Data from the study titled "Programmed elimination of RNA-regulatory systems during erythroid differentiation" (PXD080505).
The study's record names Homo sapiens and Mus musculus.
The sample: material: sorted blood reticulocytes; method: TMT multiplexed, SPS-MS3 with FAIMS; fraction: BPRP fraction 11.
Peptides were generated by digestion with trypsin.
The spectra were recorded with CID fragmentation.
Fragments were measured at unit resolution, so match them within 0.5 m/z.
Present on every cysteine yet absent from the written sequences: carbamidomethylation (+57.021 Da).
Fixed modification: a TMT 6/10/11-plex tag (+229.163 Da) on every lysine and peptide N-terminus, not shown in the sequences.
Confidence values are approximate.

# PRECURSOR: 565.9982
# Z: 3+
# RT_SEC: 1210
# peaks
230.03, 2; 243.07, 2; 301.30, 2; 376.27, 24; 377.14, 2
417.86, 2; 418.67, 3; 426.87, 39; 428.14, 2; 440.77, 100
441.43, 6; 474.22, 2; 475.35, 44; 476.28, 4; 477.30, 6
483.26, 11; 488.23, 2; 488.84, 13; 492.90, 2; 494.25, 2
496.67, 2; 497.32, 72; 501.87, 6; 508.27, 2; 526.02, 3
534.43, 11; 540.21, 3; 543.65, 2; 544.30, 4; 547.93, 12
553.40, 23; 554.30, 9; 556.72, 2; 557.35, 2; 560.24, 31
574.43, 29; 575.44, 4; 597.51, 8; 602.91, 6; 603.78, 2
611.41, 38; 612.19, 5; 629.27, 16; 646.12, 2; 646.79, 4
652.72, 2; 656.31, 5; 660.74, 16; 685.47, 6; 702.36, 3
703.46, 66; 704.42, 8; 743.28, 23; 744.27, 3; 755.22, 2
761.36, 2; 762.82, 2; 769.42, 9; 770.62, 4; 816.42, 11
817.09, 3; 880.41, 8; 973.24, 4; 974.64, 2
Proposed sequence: AAQENHLEVVK (high, 99%)
PTMs: only the fixed ones | Formula: C69[13C]8H128N18[15N]2O22 | Calculated mass: 1694.9721 Da | Mass error: +0.4 ppm | Explained intensity: 71% | Bond coverage: 7 of 10 | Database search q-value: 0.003 | Observed mass: 1694.973 Da | Cleavage: one end was not made by the enzyme
Assignments: y1 (376.27), y1 isotope (377.14), b6^2+ (440.77), y2 (475.35), y2 isotope (476.28), y6^2+ (477.30), b3-NH3 (483.26), b7^2+ (497.32), y7^2+ (534.43), p-H2O^3+ (560.24), y3 (574.43), y3 isotope (575.44), b9^2+ (611.41), b4 (629.27), b10^2+ (660.74), y4-H2O (685.47), y4 (703.46), y4 isotope (704.42), b5 (743.28), b5 isotope (744.27), y5 (816.42), b6 (880.41)